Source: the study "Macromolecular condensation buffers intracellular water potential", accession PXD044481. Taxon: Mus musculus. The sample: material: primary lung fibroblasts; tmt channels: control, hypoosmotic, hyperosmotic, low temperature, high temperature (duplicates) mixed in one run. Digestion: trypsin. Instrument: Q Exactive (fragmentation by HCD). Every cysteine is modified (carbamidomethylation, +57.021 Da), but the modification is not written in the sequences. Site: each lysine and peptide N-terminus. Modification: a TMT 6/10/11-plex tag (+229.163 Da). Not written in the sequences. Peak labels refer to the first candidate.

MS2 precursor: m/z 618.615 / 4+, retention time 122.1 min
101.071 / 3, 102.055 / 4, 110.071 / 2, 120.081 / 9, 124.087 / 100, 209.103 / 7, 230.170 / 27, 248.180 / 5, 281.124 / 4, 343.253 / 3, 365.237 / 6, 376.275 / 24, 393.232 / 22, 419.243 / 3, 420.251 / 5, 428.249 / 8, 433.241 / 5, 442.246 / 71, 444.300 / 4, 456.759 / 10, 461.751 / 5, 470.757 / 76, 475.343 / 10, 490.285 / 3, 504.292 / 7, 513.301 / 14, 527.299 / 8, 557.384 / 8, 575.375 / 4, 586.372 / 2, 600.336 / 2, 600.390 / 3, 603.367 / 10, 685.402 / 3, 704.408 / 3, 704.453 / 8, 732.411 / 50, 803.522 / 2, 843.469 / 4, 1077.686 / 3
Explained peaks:
ion	m/z
y1+	376.275
y2+	475.343
y10++	685.402
b1+	343.253
b2+	444.300
b3+	557.384
b4+	704.453
b5+	803.522
y3-NH3+	586.372
Q immonium	101.071
E immonium	102.055
F immonium	120.081
whole tag	230.170
Call: LTLFVNGQPRPLESSQVK
Estimated probability: 90%
Modified residues: only the fixed ones; Chemical formula: C106[13C]8H189N27[15N]2O31; Matched intensity: 19%; Backbone bonds with an ion: 8 of 17; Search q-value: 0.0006; From protein: TFG protein (Tfg, Q9Z1A1); Location: 86-103; Taxon: Mus musculus; Measured neutral mass: 2470.431 Da